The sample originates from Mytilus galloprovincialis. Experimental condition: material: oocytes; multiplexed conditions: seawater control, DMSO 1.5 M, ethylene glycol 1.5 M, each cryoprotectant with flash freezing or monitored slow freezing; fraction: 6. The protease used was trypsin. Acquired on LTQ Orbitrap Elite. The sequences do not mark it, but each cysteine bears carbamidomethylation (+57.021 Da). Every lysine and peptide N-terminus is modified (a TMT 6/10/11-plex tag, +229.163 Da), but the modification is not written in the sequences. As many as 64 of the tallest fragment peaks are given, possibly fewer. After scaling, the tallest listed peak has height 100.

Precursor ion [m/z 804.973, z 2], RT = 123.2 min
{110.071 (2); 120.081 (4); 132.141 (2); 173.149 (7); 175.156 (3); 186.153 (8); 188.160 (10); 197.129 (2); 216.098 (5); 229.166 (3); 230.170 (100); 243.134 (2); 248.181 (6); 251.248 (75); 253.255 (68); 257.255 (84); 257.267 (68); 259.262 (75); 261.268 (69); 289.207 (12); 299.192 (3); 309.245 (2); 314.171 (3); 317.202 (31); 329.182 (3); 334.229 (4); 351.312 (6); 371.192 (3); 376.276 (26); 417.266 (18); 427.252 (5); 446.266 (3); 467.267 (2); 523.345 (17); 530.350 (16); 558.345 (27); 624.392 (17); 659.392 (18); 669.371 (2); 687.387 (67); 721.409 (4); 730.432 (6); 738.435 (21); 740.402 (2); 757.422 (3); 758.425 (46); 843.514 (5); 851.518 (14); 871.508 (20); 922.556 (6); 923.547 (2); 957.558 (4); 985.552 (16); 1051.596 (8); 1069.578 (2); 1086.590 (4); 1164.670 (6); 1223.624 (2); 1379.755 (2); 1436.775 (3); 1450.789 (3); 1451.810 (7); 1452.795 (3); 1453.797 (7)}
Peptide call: SQLEALNTFK
Probability: 99%
Molecular formula: C67[13C]8H123N15[15N]2O21
Monoisotopic mass: 1607.9289 Da
Matched intensity: 49%
Bonds covered: 8 of 9
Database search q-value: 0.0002
Fragment assignments: tag ion 230.170, b4 687.387, b5 758.425, b1 317.202, b3 558.345, y1 376.276, y4 738.435, b6 871.508, a2 417.266, a4 659.392, y2 523.345, y3 624.392, b7 985.552, a3 530.350, y5 851.518, a1 289.207, y7 1051.596, y6 922.556, a5 730.432, a6 843.514, b2-H2O 427.252, a7 957.558, b8 1086.590, y4-NH3 721.409, F immonium 120.081, internal LEA 314.171, internal QLE 371.192, internal LNT 329.182, b4-H2O 669.371, b8-NH3 1069.578